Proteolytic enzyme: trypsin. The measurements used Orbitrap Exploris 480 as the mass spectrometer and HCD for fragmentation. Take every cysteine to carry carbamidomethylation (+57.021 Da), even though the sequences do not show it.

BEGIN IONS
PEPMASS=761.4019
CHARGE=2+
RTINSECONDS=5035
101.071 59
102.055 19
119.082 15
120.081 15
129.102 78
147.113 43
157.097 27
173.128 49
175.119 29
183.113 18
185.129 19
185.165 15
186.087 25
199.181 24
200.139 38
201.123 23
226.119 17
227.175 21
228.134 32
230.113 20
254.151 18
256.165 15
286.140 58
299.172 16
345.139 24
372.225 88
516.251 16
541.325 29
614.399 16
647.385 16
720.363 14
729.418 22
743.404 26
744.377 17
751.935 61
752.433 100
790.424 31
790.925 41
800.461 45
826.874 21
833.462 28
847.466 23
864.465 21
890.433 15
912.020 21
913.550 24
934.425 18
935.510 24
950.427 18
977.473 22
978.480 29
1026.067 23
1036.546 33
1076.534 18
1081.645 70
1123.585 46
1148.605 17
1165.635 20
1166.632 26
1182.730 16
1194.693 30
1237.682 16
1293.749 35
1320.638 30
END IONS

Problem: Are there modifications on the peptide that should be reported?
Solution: No modification to report.

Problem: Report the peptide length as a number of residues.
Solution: 14 residues in total.

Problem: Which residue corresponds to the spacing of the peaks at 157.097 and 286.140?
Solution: Gap 129.043: glutamate (E), residue mass 129.043.

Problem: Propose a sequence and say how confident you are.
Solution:
* VGEISTAFTMIPQK, very high, 99%

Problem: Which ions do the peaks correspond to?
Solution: y1 (147.113); y3 (372.225); y7 (864.465); y8 (935.510); y9 (1036.546); y10 (1123.585); b2 (157.097); b3 (286.140); a2 (129.102); immonium Q (101.071); immonium E (102.055); immonium F (120.081)

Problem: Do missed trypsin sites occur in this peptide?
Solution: No missed cleavages.